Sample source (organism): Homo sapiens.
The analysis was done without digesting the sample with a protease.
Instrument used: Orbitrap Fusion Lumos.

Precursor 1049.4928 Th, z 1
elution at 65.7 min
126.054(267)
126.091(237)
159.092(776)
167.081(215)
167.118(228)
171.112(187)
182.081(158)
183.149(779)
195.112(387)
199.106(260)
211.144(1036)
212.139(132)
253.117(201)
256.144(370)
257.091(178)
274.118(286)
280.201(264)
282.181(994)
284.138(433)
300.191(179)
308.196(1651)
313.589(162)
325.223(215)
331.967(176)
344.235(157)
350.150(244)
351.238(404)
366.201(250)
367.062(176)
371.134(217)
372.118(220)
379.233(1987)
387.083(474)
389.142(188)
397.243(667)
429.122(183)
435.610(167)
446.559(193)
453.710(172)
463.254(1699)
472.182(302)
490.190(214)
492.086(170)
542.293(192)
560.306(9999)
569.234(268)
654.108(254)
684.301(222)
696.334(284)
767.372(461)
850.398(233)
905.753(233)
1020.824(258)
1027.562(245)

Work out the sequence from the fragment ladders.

Converting the precursor at m/z 1049.4928 (1+) to neutral mass gives 1048.486 Da.

y series from the C-terminal end, starting value H2O + H+ (19.018):
y1 182.081: +163.063 = Y
y2 253.117: +71.036 = A
y3 366.201: +113.084 = L/I
y4 463.254: +97.053 = P
y5 560.306: +97.052 = P
Mass difference, last y ion to MH+: 489.19 = a gap of unknown composition

The b series goes from the N-terminus, and its starting value is a proton (1.007):
b2 274.118: +273.111 = possibly S + W (order not shown)
b3 389.142: +115.024 = D
b4 490.190: +101.048 = T
b6 684.301: +194.111 = a mass that would fit P + P
(MH+ - H2O) less the final b ion: 347.18 = a gap of unknown composition

The steps fix <273.111>DTPPLAY, where a mass stands for residues that they leave open. Leu and Ile weigh the same, so both are written L.

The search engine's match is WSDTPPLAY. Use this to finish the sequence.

The gap of 273.111 is WS, calculated 273.111.
The whole peptide comes to 1048.487 Da, against 1048.486 measured.

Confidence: very strong, 99%
Fragment annotation: 182.081 (y1) | 253.117 (y2) | 366.201 (y3) | 463.254 (y4) | 560.306 (y5) | 274.118 (b2) | 389.142 (b3) | 490.190 (b4) | 684.301 (b6) | 472.182 (b4-18) | 569.234 (b5-18) | 167.118 (internal PP-28) | 171.112 (internal TP-28) | 183.149 (internal PL-28) | 195.112 (internal PP) | 199.106 (internal TP) | 211.144 (internal PL) | 282.181 (internal PLA) | 308.196 (internal PPL) | 379.233 (internal PPLA) | 159.092 (W immonium)